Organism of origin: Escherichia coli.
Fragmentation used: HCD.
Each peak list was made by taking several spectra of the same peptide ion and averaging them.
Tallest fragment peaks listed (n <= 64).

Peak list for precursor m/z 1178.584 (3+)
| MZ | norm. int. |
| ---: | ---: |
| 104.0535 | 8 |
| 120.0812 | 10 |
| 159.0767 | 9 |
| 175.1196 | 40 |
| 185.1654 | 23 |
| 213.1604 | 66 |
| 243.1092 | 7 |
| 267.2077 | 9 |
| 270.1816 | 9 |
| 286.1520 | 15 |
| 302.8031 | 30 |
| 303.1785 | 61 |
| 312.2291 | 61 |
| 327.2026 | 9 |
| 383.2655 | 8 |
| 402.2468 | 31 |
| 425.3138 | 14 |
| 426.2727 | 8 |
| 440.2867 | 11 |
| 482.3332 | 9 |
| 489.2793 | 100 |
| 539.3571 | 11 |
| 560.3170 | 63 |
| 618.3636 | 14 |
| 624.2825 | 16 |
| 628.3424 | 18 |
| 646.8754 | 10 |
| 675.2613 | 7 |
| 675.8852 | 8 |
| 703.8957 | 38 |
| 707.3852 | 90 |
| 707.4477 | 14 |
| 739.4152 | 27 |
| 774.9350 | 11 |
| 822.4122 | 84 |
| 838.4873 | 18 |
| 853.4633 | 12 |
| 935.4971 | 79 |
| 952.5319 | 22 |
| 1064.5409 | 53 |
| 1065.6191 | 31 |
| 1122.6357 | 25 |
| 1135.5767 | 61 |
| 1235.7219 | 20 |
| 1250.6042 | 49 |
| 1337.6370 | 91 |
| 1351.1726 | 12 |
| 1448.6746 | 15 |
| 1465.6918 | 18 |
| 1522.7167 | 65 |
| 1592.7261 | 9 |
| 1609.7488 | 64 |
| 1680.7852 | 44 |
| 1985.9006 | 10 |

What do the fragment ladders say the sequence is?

With a charge of 3+, the precursor at m/z 1178.584 amounts to 3532.730 Da as a neutral molecule.

y series from the C-terminal end, starting value H2O + H+ (19.018):
y1 175.1196: +156.1018 = R
y2 303.1785: +128.0589 = Q
y3 402.2468: +99.0683 = V
y4 489.2793: +87.0325 = S
y5 560.3170: +71.0377 = A
y6 707.3852: +147.0682 = F
y7 822.4122: +115.0270 = D
y8 935.4971: +113.0849 = L/I
y9 1064.5409: +129.0438 = E
y10 1135.5767: +71.0358 = A
y11 1250.6042: +115.0275 = D
y12 1337.6370: +87.0328 = S
y13 1465.6918: +128.0548 = Q
y14 1522.7167: +57.0249 = G
y15 1609.7488: +87.0321 = S
y16 1680.7852: +71.0364 = A
y 1985.9006: +305.1154 = residues not identified by this step
From: last y ion; to: whole peptide (MH+); difference: 1547.84 = residues not identified by this step

b ions: N-terminus first, starting mass one proton (1.007):
b2 213.1604: +212.1531 = possibly L/I + V
b3 312.2291: +99.0687 = V
b4 425.3138: +113.0847 = L/I
b5 482.3332: +57.0194 = G
b6 539.3571: +57.0239 = G
b8 707.4477: +168.0906 = possibly A + P
b9 838.4873: +131.0396 = M
b10 952.5319: +114.0446 = N
b11 1065.6191: +113.0872 = L/I
b12 1122.6357: +57.0166 = G
b13 1235.7219: +113.0862 = L/I

Joining the ladders at b 1235.7219 and y 1985.9006: 313.12 = residues not identified by this step

That gives [212.1531]VLGG[168.0906]MNLGL[313.12][305.1154]ASGQSDAELDFASVQR; these steps do not settle the rest. Any L could be I.

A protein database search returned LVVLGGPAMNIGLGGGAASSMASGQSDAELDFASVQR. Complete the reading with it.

LV weighs 212.152, for the gap of 212.1531.
PA weighs 168.090, for the gap of 168.0906.
GGGAA weighs 313.139, for the gap of 313.12.
SSM weighs 305.105, for the gap of 305.1154.
Whole peptide: calculated 3532.729 Da, measured 3532.730.

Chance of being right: 0.99
Fragment assignments:
- imm M, 104.0535
- imm F, 120.0812
- AS internal, 159.0767
- y1, 175.1196
- a2, 185.1654
- b2, 213.1604
- GGGA internal, 243.1092
- VLG internal, 270.1816
- y2-NH3, 286.1520
- y2, 303.1785
- b3, 312.2291
- VLGG internal, 327.2026
- y3, 402.2468
- b4, 425.3138
- b5, 482.3332
- y4, 489.2793
- b6, 539.3571
- y5, 560.3170
- y6, 707.3852
- b8, 707.4477
- y7, 822.4122
- b9, 838.4873
- y8, 935.4971
- b10, 952.5319
- y9, 1064.5409
- b11, 1065.6191
- b12, 1122.6357
- y10, 1135.5767
- b13, 1235.7219
- y11, 1250.6042
- y12, 1337.6370
- y13-NH3, 1448.6746
- y13, 1465.6918
- y14, 1522.7167
- y15-NH3, 1592.7261
- y15, 1609.7488
- y16, 1680.7852
- y19, 1985.9006